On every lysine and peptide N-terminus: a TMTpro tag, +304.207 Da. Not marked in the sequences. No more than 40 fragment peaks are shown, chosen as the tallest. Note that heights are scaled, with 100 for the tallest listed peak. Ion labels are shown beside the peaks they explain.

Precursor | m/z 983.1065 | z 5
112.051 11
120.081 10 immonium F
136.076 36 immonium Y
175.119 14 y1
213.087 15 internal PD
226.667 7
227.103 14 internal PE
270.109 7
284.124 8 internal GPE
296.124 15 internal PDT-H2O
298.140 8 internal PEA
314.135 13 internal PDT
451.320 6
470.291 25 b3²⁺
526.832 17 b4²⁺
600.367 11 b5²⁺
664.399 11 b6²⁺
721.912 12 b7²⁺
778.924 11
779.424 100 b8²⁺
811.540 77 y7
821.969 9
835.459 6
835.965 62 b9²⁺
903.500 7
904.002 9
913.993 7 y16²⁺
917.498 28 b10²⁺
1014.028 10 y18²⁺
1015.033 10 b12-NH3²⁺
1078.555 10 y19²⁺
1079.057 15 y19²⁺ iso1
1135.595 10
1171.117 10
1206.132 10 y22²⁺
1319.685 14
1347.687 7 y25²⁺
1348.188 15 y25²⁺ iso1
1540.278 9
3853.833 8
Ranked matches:
- KSDLFQDDLYPDTAGPEAALEAEEWVSGRDADPILISLR (prob. 0.90)
Mods: only the fixed ones; Monoisotopic mass: 4910.5111 Da; Precursor mass error: -3.1 ppm; Share of listed intensity explained: 82%; Backbone bonds with an ion: 15 of 38; From protein: Coronin-1B (CORO1B, Q9BR76); Species: Homo sapiens

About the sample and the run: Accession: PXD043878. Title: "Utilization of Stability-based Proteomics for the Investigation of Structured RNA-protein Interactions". Biological source: Homo sapiens. The sample: strain: LNCaP; material: nuclear lysate. Digestion of the proteins employed trypsin. Instrument: Orbitrap Exploris 480 (fragmentation by HCD).